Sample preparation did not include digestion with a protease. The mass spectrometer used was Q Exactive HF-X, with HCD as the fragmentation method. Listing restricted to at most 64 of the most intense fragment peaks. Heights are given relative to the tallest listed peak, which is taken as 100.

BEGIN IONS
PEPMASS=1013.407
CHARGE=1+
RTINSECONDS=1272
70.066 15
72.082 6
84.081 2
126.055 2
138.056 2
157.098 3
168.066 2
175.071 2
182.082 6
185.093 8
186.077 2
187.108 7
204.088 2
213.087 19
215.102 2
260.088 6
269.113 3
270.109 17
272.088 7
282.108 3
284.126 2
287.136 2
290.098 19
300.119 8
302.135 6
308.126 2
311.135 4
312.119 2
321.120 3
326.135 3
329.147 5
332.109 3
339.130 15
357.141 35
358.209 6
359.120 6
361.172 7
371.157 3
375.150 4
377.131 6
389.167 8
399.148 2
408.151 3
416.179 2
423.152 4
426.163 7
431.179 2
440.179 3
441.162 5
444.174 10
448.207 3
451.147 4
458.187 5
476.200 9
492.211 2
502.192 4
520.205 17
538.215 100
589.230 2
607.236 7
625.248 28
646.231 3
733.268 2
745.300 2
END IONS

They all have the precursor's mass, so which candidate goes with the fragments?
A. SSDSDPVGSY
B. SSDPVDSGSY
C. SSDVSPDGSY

C fits best. Matches (b and y ions) = 7 for A, 6 for B and 11 for C.

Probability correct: 99%
Marked peaks:
* 182.082 = y1
* 269.113 = y2
* 326.135 = y3
* 441.162 = y4
* 538.215 = y5
* 625.248 = y6
* 175.071 = b2
* 290.098 = b3
* 389.167 = b4
* 476.200 = b5
* 745.300 = b8
* 308.126 = y3-H2O
* 423.152 = y4-H2O
* 520.205 = y5-H2O
* 607.236 = y6-H2O
* 458.187 = b5-H2O
* 361.172 = a4
* 448.207 = a5
* 157.098 = int. SP-CO
* 185.093 = int. SP
* 187.108 = int. VS
* 213.087 = int. PD
* 215.102 = int. DV
* 260.088 = int. DGS
* 270.109 = int. PDG
* 282.108 = int. SPD-H2O
* 284.126 = int. SDV-H2O
* 300.119 = int. SPD
* 302.135 = int. SDV
* 357.141 = int. SPDG
* 70.066 = imm(P)
* 72.082 = imm(V)